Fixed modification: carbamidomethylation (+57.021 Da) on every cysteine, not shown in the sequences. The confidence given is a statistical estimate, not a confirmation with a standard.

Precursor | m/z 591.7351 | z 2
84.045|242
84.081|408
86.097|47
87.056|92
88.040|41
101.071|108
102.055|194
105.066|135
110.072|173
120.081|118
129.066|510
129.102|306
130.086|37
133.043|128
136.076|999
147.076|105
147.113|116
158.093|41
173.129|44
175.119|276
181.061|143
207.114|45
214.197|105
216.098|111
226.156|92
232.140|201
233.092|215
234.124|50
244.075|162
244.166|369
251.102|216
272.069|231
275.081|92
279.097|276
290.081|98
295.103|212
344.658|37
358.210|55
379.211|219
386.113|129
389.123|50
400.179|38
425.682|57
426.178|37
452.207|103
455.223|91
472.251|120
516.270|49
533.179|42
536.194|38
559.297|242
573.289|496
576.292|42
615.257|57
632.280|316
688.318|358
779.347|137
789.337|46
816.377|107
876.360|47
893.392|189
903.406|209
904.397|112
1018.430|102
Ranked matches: {"ECNFCNNPK": "99%"}
Chemical formula: C47H71N15O17S2
Share of listed intensity explained: 36%
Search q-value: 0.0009
Taxon: Dreissena polymorpha
Neutral mass: 1181.456 Da
Fragment assignments:
84.081  K-NH3 immonium
244.166  y2
632.280  y5
129.102  y1-H2O
84.045  E-H2O immonium
272.069  b2-H2O
102.055  a1
893.392  y7
779.347  y6
386.113  b3-H2O
133.043  C(cam) immonium
472.251  y4
120.081  F immonium
147.113  y1
290.081  b2
226.156  y2-H2O
87.056  N immonium
455.223  y4-NH3
615.257  y5-NH3
358.210  y3
389.123  internal CNN
876.360  y7-NH3
533.179  b4-H2O
536.194  internal NFCN
130.086  y1-NH3

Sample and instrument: organism=Dreissena polymorpha. Peptides were generated by digestion with trypsin. Instrument used: Q Exactive.